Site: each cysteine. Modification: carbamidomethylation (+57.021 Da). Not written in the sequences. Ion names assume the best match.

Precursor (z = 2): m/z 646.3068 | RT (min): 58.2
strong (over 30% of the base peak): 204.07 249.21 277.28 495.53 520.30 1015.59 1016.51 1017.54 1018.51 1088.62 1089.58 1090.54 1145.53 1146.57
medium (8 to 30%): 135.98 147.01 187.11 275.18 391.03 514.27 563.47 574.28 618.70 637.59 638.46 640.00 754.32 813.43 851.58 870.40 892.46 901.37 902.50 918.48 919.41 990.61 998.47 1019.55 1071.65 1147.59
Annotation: 147.01 [y1] | 204.07 [y2] | 275.18 [y3] | 754.32 [y7] | 1015.59 [y9] | 277.28 [b2] | 391.03 [b3] | 918.48 [b7] | 1088.62 [b9] | 1145.53 [b10] | 187.11 [y2-NH3] | 998.47 [y9-NH3] | 520.30 [b4-H2O] | 1071.65 [b9-NH3] | 249.21 [a2] | 901.37 [y8 or b7-NH3] | 637.59 [p-H2O++] | 919.41 [b7 isotope] | 1146.57 [b10 isotope]
Peptide: YINFEHNVAGQ (very high)
PTMs: none
Theoretical neutral mass: 1290.5993 Da
Error: -0.2 ppm
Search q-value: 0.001
Protein match: Nuclear pore complex protein Nup160 (NUP160, Q12769)
Protein positions: 421-431
Species: Homo sapiens
Measured neutral mass: 1290.599 Da
Termini: one end was not made by the enzyme
Stretches of unproven order: Y1-I2, E5-N7

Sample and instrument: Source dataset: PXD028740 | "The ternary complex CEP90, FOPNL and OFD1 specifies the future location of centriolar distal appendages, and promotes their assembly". Sample: Homo sapiens. Experimental condition: strain: HEK293 Flp-In T-REx; material: centrosome-nucleus complexes; extract: streptavidin pull-down (BioID). Peptides were generated by digestion with trypsin. Fragment spectra were generated by CID and measured on Orbitrap Fusion. Fragment masses are of low resolution, good to about 0.5 m/z.